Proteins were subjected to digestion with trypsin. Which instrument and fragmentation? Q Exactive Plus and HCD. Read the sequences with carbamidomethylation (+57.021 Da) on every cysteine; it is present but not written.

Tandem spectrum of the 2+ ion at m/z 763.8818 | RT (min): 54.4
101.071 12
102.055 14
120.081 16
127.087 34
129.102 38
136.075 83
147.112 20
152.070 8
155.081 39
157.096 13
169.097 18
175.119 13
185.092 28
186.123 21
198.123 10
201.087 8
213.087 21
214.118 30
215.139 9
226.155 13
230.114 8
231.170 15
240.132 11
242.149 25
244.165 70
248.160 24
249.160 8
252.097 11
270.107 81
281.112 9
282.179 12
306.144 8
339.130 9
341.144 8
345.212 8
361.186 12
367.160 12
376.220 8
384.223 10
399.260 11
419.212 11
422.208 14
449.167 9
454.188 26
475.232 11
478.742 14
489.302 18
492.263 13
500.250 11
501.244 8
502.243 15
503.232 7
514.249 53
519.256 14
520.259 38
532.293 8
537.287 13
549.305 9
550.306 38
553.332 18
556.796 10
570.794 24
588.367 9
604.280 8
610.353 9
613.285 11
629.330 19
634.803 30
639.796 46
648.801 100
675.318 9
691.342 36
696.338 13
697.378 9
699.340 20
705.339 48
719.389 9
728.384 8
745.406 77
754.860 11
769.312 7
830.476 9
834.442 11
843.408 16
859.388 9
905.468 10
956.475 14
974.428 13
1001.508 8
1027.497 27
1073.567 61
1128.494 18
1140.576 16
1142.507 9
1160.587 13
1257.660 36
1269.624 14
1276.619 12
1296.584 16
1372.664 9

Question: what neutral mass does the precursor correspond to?
M = (m/z − 1.00728) × 2 = 1525.749 Da.

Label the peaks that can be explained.
231.170 -> y2+ +IV, 399.260 -> y4+ +PA, 553.332 -> y6+ +PG, 610.353 -> y7+ +G, 697.378 -> y8+ +S, 834.442 -> y9+ +H, 905.468 -> y10+ +A, 1073.567 -> y12+ +PA, 537.287 -> y12++, 1160.587 -> y13+ +S, 1257.660 -> y14+ +P, 629.330 -> y14++, 1372.664 -> y15+ +D, 155.081 -> b2+ +GP, 270.107 -> b3+ +D, 367.160 -> b4+ +P, 454.188 -> b5+ +S, 974.428 -> b11+, 1128.494 -> b13+ +PG, 613.285 -> b14++ +P, 1296.584 -> b15+ +A, 648.801 -> b15++, 705.339 -> b16++ +I, 252.097 -> b3-H2O+, 604.280 -> b7-H2O+, 675.318 -> b8-H2O+, 639.796 -> b15-H2O++, 696.338 -> b16-H2O++, 127.087 -> a2+, 754.860 -> parent-H2O++, 240.132 -> int. PAA, 282.179 -> int. PAI

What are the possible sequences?
GPDPSPAAHSGPGPAIV
Confidence in the match: near certain
Alternative assignments: -

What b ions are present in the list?
b2, b3, b4, b5, b11, b13, b14, b15 and b16.

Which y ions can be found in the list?
y2, y4, y6, y7, y8, y9, y10, y12, y13, y14 and y15.

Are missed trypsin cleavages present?
None.